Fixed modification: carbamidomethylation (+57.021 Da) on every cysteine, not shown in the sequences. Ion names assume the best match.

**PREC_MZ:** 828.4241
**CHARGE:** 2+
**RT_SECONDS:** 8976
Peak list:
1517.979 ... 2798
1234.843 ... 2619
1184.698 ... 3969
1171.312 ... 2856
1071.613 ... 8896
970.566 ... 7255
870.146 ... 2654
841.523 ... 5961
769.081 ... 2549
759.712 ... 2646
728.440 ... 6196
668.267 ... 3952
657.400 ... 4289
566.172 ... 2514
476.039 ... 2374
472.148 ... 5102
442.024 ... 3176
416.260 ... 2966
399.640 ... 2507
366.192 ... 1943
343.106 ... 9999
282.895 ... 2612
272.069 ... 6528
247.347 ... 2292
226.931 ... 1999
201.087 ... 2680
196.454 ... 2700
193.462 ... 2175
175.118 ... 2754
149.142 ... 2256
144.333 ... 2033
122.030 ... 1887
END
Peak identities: 343.106 is b3; 1071.613 is y9; 970.566 is y8; 272.069 is b2; 728.440 is y6; 841.523 is y7; 472.148 is b4; 657.400 is y5; 1184.698 is y10; 668.267 is b6-H2O; 416.260 is y3; 175.118 is y1; 201.087 is internal AE
Proposed peptides:
- CQ[Ammonia-loss]AELTELAQLIQR | 0.75
Observed mass: 1654.834 Da

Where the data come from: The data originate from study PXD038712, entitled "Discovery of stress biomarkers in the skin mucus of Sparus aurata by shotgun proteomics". Organism: Sparus aurata. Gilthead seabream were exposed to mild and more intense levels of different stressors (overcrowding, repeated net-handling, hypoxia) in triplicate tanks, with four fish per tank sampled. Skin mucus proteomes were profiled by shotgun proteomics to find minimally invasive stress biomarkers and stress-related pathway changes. Proteins were cut into peptides with trypsin. What were the spectra measured on? Q Exactive.